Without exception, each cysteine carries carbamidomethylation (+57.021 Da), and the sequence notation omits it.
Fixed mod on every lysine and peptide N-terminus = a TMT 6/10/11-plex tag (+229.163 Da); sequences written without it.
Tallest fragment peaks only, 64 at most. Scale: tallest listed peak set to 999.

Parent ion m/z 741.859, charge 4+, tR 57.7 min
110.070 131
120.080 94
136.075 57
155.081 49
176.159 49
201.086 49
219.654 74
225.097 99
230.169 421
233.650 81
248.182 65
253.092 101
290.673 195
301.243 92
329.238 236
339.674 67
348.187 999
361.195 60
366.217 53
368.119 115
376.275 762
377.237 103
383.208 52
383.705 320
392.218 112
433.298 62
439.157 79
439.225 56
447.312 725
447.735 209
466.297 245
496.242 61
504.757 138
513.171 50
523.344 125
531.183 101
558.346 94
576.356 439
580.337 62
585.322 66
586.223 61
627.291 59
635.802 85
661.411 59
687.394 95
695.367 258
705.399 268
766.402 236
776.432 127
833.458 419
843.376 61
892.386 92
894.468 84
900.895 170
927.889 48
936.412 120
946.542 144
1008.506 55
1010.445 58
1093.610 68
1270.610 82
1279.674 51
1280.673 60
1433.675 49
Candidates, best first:
#1 VHNDAQNFDYDHDAFLGAEEAK, probability 99%
Elemental formula: C125[13C]8H192N32[15N]2O43; Calculated monoisotopic mass: 2963.4092 Da; Bond coverage: 19 of 21; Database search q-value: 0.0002; Source protein: Calumenin (Calu, O35887)
Peak assignments:
- 348.187: b4^2+
- 376.275: y1
- 447.312: y2
- 576.356: y3
- 230.169: tag ion
- 833.458: y6
- 383.705: b5^2+
- 705.399: y4
- 695.367: b4
- 466.297: b2
- 766.402: b5
- 329.238: b1
- 447.735: b6^2+
- 290.673: b3^2+
- 900.895: b13^2+
- 946.542: y7
- 504.757: b7^2+
- 110.070: imm(H)
- 776.432: y5
- 936.412: b14^2+
- 368.119: int. DHD
- 253.092: int. DH
- 531.183: int. DYDH
- 225.097: int. DH-28
- 687.394: y4-18
- 120.080: imm(F)
- 558.346: y3-18
- 301.243: a1
- 892.386: b13-17^2+
- 635.802: b9^2+
- 894.468: b6
- 1270.610: b9
- 233.650: b2^2+
- 439.157: int. DHDA
- 1093.610: y8
- 339.674: b4-17^2+
- 580.337: b3
- 843.376: b12^2+
- 496.242: b7-17^2+
- 1280.673: y10 isotope
- 627.291: b9-17^2+
- 136.075: imm(Y)
- 439.225: b6-17^2+
- 1008.506: b7
- 1279.674: y10
- 201.086: int. AE
- 1433.675: b10
- 927.889: b14-17^2+

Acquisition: Organisms in this study: Homo sapiens and Mus musculus. The proteins underwent trypsin digestion. Tandem mass spectra were obtained by HCD.